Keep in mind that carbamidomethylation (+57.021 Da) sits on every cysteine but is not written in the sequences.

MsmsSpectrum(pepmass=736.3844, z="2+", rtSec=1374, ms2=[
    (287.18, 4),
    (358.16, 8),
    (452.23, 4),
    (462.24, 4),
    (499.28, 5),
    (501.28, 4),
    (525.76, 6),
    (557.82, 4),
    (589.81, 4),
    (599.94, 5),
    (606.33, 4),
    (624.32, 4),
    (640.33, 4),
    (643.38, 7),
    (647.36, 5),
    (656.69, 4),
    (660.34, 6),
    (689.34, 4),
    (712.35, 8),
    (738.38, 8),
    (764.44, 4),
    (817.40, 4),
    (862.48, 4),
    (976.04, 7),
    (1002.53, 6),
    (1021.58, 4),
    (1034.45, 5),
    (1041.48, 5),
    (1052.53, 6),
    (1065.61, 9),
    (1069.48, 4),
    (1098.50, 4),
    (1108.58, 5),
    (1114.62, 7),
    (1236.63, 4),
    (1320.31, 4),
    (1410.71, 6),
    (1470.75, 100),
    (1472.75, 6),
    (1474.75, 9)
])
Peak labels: y4 624.32; y8 1065.61
Candidates, best first:
* YNELLKSYQWK (0.60)

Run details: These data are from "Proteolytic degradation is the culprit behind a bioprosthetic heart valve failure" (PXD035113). Species sampled: Homo sapiens. The protease used was trypsin. MS/MS acquired on maXis.